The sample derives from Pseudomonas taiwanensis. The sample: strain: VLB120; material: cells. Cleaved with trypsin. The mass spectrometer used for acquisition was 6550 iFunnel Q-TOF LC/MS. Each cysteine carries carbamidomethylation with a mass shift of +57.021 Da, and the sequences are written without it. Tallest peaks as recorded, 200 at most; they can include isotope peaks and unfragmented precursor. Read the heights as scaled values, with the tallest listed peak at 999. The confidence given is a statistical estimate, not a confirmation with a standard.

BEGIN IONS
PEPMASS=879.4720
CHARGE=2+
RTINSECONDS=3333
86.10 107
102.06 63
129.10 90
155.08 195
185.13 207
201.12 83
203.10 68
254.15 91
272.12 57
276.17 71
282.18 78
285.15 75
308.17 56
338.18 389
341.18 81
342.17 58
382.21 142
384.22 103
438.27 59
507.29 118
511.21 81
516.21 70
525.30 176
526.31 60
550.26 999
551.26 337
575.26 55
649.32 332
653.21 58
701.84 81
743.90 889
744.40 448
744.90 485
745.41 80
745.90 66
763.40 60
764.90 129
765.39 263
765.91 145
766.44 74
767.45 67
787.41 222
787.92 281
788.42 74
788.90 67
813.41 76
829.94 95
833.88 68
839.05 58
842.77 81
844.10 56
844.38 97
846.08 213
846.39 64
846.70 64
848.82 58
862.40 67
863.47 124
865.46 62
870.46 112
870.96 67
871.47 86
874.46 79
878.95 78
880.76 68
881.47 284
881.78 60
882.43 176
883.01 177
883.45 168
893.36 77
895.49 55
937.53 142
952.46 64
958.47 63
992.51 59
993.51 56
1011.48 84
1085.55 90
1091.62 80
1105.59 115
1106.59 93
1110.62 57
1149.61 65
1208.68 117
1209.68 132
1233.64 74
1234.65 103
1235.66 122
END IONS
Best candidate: ALSPGVQLETLVPDYR
Conf.: 99%
Mods: none
Error: -3.7 ppm
Bond coverage: 9 of 15
Protein: Lipoyl synthase (lipA, A0ABR6VCL6)
Position in protein: 164-179
Taxon: Pseudomonas taiwanensis
Labelled peaks: y2 at 338.18, y4 at 550.26, y5 at 649.32, y7 at 863.47, y8 at 992.51, y9 at 1105.59, y10 at 1233.64, y13 2+ at 743.90, y14 2+ at 787.41, b2 at 185.13, b6 at 525.30, b8 at 766.44, b9 at 895.49, b12 at 1208.68, b3-H2O at 254.15, b6-H2O at 507.29, b11-H2O at 1091.62, p-H2O 2+ at 870.46, internal PG at 155.08, internal LS at 201.12, internal GVQ at 285.15, internal SPGV at 341.18, internal PGVQ at 382.21, Imm-L/I at 86.10, Imm-E at 102.06, b6 iso1 at 526.31, y4 iso1 at 551.26, y13 2+ iso1 at 744.40, y13 2+ iso2 at 744.90, y13 2+ iso3 at 745.41, b8 iso1 at 767.45, y14 2+ iso1 at 787.92, y14 2+ iso2 at 788.42, p-H2O 2+ iso1 at 870.96, y8 iso1 at 993.51, y9 iso1 at 1106.59, b12 iso1 at 1209.68, y10 iso1 at 1234.65, y10 iso2 at 1235.66